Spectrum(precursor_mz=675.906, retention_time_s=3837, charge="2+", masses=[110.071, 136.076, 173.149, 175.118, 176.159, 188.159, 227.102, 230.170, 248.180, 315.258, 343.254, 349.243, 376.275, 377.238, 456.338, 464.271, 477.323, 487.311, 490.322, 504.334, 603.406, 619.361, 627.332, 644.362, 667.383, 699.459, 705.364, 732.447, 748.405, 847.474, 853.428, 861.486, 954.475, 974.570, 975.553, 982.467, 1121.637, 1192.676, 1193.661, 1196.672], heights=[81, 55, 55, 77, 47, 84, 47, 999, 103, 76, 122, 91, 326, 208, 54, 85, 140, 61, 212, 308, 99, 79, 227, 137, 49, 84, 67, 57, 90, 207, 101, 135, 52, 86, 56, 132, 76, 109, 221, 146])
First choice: (tmt)-FLLEDQK(tmt) (0.99)
Mods: a TMT 6/10/11-plex tag on the N-terminus and a TMT 6/10/11-plex tag on K7 | Chemical formula: C57[13C]8H105N11[15N]2O17 | Monoisotopic mass: 1349.7960 Da | Bonds covered: 6 of 6 | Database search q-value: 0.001 | Residues the ladder does not order: none
What each peak is:
230.170 whole tag
349.243 a1
376.275 y1
377.238 b1
487.311 y2-NH3
490.322 b2
504.334 y2
603.406 b3
619.361 y3
732.447 b4
748.405 y4
847.474 b5
861.486 y5
974.570 y6

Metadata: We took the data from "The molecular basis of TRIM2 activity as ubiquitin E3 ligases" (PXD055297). Organisms in this study: Homo sapiens and Mus musculus. Sample conditions: method: TMT isobaric labelling, high pH reversed-phase fractionation, nanoLC-MS/MS DDA; fraction: fraction 3. The digest was prepared with trypsin. Peptide fragmentation: HCD.